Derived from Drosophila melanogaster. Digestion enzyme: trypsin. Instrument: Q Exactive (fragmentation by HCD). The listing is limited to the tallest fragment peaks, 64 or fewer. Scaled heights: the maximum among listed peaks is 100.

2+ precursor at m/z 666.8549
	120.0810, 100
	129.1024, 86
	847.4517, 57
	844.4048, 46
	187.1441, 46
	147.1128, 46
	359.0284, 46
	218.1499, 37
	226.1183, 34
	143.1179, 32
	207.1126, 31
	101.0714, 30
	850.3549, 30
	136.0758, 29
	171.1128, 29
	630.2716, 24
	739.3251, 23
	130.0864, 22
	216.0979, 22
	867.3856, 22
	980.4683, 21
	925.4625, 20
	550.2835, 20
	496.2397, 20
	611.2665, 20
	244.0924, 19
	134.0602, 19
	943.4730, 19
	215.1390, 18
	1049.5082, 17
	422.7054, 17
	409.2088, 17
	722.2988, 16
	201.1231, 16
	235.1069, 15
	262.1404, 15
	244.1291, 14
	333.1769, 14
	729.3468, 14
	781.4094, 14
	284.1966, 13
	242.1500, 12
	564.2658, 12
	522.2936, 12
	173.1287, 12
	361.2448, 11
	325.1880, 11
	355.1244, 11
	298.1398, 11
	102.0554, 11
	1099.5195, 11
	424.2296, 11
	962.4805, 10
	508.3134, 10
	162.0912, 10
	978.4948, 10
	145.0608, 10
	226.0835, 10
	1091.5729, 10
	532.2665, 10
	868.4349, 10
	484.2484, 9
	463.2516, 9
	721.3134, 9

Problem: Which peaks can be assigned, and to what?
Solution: 101.0714: imm(Q); 129.1024: y1-H2O; 130.0864: y1-NH3; 143.1179: a2; 147.1128: y1; 171.1128: b2; 284.1966: b3; 424.2296: y8^2; 463.2516: y4; 550.2835: y5; 847.4517: y8; 962.4805: y9; 1049.5082: y10

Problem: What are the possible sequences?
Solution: GLLSDPSISTQSK
Posterior probability: 0.99